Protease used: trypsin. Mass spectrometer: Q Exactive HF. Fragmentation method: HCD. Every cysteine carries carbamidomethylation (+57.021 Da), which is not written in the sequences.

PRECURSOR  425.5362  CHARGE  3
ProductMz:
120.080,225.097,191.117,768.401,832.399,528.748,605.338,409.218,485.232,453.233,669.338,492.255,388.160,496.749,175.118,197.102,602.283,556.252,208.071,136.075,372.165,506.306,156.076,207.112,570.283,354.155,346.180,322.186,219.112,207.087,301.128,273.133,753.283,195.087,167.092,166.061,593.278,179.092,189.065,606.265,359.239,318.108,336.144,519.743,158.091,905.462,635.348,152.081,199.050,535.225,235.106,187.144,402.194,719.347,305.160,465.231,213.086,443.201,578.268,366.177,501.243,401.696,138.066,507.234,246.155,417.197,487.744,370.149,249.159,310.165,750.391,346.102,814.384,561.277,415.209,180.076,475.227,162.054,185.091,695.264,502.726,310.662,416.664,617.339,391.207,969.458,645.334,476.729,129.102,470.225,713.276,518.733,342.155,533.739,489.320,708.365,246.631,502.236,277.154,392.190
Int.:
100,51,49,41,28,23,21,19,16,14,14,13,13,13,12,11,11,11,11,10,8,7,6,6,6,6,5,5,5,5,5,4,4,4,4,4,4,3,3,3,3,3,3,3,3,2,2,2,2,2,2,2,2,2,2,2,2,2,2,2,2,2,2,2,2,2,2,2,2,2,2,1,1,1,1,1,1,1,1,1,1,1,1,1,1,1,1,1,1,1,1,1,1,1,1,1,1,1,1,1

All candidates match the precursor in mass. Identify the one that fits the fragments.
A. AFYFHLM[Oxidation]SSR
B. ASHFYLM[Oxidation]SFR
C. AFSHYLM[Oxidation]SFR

C (AFSHYLM[Oxidation]SFR). b and y ions that find a matching peak: 6 for A, 10 for B and 14 for C.

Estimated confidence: 99%
Annotation: 120.080 is Imm-F | 136.075 is Imm-Y | 158.091 is y1-NH3 | 175.118 is y1 | 191.117 is a2 | 197.102 is int SH-CO | 207.087 is int SH-H2O | 207.112 is int FS-CO | 219.112 is b2 | 225.097 is int SH | 235.106 is int FS | 249.159 is int YL-CO | 273.133 is int HY-CO | 277.154 is int YL | 301.128 is int HY | 305.160 is y2-NH3 | 322.186 is y2 | 354.155 is int FSH-H2O | 370.149 is int SHY-H2O | 372.165 is int FSH | 388.160 is int SHY | 391.207 is y3-H2O | 392.190 is y3-NH3 | 409.218 is y3 | 415.209 is a4 | 443.201 is b4 | 453.233 is y7-CH4SO^2 | 485.232 is y7^2 | 492.255 is y4-CH4SO | 496.749 is y8-CH4SO^2 | 501.243 is int SHYL | 519.743 is y8-H2O^2 | 528.748 is y8^2 | 535.225 is int FSHY | 556.252 is y4 | 570.283 is y9-CH4SO^2 | 578.268 is a5 | 593.278 is y9-H2O^2 | 602.283 is y9^2 | 605.338 is y5-CH4SO | 606.265 is b5 | 669.338 is y5 | 719.347 is b6 | 768.401 is y6-CH4SO | 814.384 is y6-H2O | 832.399 is y6 | 905.462 is y7-CH4SO | 969.458 is y7